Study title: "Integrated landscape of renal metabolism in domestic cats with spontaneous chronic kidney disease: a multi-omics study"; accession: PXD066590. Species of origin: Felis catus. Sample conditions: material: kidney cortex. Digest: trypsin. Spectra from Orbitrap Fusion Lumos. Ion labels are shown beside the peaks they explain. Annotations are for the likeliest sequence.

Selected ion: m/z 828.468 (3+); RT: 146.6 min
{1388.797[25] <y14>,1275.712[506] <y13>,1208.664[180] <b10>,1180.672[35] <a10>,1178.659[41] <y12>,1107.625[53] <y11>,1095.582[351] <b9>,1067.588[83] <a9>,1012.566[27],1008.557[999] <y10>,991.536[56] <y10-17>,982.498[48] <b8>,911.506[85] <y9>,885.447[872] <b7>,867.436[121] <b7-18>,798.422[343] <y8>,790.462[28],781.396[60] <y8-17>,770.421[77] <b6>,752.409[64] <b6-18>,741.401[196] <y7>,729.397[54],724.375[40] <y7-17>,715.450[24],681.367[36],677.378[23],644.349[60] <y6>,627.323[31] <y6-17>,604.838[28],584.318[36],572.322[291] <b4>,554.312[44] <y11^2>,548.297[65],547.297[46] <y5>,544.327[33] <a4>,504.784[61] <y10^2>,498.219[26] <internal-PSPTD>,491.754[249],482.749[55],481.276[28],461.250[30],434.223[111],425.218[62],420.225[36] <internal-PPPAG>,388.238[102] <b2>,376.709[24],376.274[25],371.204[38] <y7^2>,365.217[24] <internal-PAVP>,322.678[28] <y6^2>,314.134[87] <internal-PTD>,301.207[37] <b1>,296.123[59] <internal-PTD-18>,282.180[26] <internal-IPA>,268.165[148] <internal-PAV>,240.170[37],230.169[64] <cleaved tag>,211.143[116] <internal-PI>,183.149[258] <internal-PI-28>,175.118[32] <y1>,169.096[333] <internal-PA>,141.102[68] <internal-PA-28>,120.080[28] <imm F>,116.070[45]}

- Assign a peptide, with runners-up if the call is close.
  [+229.1629]-ASPSPTDPIIPAVPIGPPPAGFR
Confidence in the match: confident